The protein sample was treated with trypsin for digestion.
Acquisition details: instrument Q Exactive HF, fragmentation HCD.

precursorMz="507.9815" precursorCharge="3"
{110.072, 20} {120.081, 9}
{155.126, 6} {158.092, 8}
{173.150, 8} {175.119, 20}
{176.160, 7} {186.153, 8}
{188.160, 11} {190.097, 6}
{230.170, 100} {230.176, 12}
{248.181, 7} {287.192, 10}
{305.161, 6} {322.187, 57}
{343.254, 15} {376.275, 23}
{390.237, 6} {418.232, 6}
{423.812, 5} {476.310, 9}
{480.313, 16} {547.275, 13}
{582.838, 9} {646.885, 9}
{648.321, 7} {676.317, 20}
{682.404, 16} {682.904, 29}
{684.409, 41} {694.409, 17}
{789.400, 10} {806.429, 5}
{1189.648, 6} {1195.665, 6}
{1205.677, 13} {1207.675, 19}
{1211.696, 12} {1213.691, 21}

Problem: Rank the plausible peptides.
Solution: (+229.16)-GMEELK(+229.16)K(+229.16)
Estimated probability: 99%

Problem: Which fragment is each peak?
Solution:
ion	m/z
y1	376.275
y3 2+	423.812
b1	287.192
b2	418.232
b3	547.275
b4	676.317
b5	789.400
a2	390.237
a4	648.321
intact tag	230.170

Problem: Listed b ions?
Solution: b1, b2, b3, b4 and b5.